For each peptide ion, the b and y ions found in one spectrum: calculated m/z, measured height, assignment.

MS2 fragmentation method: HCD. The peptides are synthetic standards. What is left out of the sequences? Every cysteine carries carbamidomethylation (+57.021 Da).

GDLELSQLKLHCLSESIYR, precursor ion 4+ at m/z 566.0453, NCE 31
173.056	33	b2+
175.119	15	y1+
269.653	1	y4++
286.140	18	b3+
338.182	25	y2+
415.182	8	b4+
434.232	8	y7++
451.266	14	y3+
514.247	8	y8++
528.266	3	b5+
538.298	47	y4+
549.628	5	y13+++
578.638	43	y14+++
582.777	19	y9++
616.333	64	y15+++
639.319	12	y10++
659.347	36	y16+++
667.341	29	y5+
697.042	19	y17+++
697.858	2	b12++
703.366	32	y11++
754.373	83	y6+
759.909	38	y12++
823.938	12	y13++
867.454	100	y14++
867.457	100	y7+
923.996	28	y15++
988.517	9	y16++
1027.488	25	y8+
1164.547	13	y9+
1277.631	7	y10+

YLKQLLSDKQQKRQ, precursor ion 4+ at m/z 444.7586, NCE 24
147.076	1	y1+
216.140	1	y3++
267.158	1	b4++
272.500	2	y6+++
277.155	3	b2+
280.169	1	y4++
303.178	1	y2+
310.842	1	y7+++
323.700	4	b5++
339.853	5	y8+++
344.198	1	y5++
377.547	5	y9+++
380.242	3	b6++
405.250	1	b3+
408.246	9	y6++
415.242	2	y10+++
423.758	1	b7++
431.272	1	y3+
457.928	1	y11+++
465.759	6	y7++
481.271	1	b8++
500.627	28	y12+++
509.275	100	y8++
533.308	8	b4+
538.321	18	y13+++
559.331	1	y4+
565.817	22	y9++
622.359	4	y10++
646.392	15	b5+
686.389	3	y11++
687.390	2	y5+
750.436	1	y12++
759.476	1	b6+
815.475	1	b13++
815.485	1	y6+
961.535	1	b8+

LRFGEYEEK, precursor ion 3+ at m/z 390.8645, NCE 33
147.113	100	y1+
270.192	36	b2+
276.155	40	y2+
405.198	18	y3+
417.261	6	b3+
474.282	52	b4+
529.251	10	y8++
568.261	25	y4+
603.325	66	b5+
754.325	7	y6+

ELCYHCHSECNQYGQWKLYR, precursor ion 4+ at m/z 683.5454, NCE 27
175.119	8	y1+
243.134	13	b2+
338.182	7	y2+
383.224	8	y5++
403.165	6	b3+
451.266	26	y3+
475.764	6	y7++
500.692	5	b7++
557.296	14	y8++
579.361	24	y4+
608.729	5	b9++
621.325	4	y9++
623.621	6	y14+++
676.965	23	y15+++
678.346	22	y10++
688.744	8	b10++
722.651	52	y16+++
745.766	11	b11++
758.362	30	y11++
765.441	18	y5+
777.006	57	y17+++
809.795	8	b12++
822.883	8	y12++
830.349	100	y18+++
866.399	28	y13++
893.499	6	y6+
919.838	7	b14++
950.521	19	y7+
1113.584	8	y8+

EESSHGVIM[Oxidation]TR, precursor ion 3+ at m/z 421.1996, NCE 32
175.119	80	y1+
276.167	40	y2+
415.221	100	y7++
423.202	89	y3+
458.737	33	y8++
502.253	81	y9++
536.286	49	y4+
566.774	29	y10++
692.376	74	y6+

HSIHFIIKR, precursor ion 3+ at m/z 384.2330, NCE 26
175.119	25	y1+
225.098	14	b2+
238.124	43	b4++
265.195	8	y4++
303.214	20	y2+
311.658	43	b5++
338.182	24	b3+
338.729	43	y5++
368.200	12	b6++
407.258	26	y6++
416.298	100	y3+
424.742	1	b7++
463.800	7	y7++
475.241	73	b4+
507.316	41	y8++
529.382	91	y4+
622.310	21	b5+
676.450	51	y5+
735.394	5	b6+
813.509	4	y6+
848.478	3	b7+

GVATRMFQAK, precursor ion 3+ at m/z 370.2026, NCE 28
147.113	20	y1+
157.097	11	b2+
218.150	11	y2+
228.134	1	b3+
312.662	5	y5++
346.208	1	y3+
390.713	1	y6++
441.237	10	y7++
476.755	100	y8++
493.277	2	y4+
624.317	7	y5+
763.392	2	b7+
780.419	1	y6+

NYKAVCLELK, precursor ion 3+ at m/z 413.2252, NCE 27
136.074	40	imm(Y)
147.113	35	y1+
251.665	7	y4++
260.197	62	y2+
278.114	5	b2+
288.661	1	b5++
331.681	25	y5++
368.676	2	b6++
381.215	5	y6++
389.239	42	y3+
406.208	2	b3+
416.733	3	y7++
477.246	15	b4+
480.781	44	y8++
489.739	1	b8++
502.324	100	y4+
546.281	1	b9++
562.313	20	y9++
576.314	11	b5+
662.354	56	y5+
736.345	4	b6+
761.423	14	y6+
832.460	31	y7+
849.429	1	b7+
960.555	1	y8+